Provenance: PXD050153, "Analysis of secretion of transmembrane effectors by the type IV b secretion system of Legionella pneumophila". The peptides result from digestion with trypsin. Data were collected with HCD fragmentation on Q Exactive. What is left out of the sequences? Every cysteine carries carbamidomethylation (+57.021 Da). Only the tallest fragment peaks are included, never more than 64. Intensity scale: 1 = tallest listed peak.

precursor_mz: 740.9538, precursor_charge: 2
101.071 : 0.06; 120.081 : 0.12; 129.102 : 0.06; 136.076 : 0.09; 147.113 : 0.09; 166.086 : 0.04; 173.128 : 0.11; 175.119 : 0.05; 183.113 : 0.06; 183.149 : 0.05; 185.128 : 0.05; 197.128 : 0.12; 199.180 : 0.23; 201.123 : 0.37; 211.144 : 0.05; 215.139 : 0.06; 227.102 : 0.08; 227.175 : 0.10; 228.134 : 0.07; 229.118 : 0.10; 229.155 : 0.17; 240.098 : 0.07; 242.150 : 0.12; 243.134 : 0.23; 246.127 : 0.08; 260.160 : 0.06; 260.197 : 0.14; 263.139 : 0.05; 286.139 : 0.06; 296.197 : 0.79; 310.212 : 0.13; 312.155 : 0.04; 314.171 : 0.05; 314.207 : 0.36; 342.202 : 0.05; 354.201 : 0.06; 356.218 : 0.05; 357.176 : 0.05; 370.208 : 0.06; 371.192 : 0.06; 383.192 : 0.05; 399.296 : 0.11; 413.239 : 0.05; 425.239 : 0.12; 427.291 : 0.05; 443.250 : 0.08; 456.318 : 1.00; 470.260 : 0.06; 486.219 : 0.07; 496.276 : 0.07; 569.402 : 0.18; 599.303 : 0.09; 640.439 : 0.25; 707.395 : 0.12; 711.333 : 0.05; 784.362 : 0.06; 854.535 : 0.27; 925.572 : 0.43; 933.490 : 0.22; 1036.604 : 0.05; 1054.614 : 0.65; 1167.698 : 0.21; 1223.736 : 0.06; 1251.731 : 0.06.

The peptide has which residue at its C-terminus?
K, lysine.

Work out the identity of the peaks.
129.102: y1-H2O
147.113: y1
173.128: a2
183.113: b2-H2O
183.149: internal LP-CO
185.128: internal AL
197.128: internal PV
199.180: internal LI-CO
201.123: b2
211.144: internal LP
215.139: internal IE-CO
227.175: internal LI
243.134: internal IE
260.197: y2
286.139: internal ADV
296.197: b3-H2O
310.212: internal LPV
314.171: internal IEA
314.207: b3
356.218: internal LIE
357.176: internal ADVA
399.296: a4
427.291: b4
443.250: internal SLIE
456.318: y4
569.402: y5
640.439: y6
854.535: y8
925.572: y9
1036.604: y10-H2O
1054.614: y10
1167.698: y11

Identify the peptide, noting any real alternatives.
LSLIEADVALPVIK
P(correct): 0.99

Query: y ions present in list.
y1, y2, y4, y5, y6, y8, y9, y10 and y11.

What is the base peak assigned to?
Peak at m/z 456.318, assigned y4: the last 4 residues (PVIK), charge 1+.

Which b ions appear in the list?
b2, b3 and b4.

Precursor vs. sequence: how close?
Against the calculated m/z of 740.9529, the error is +1.2 ppm.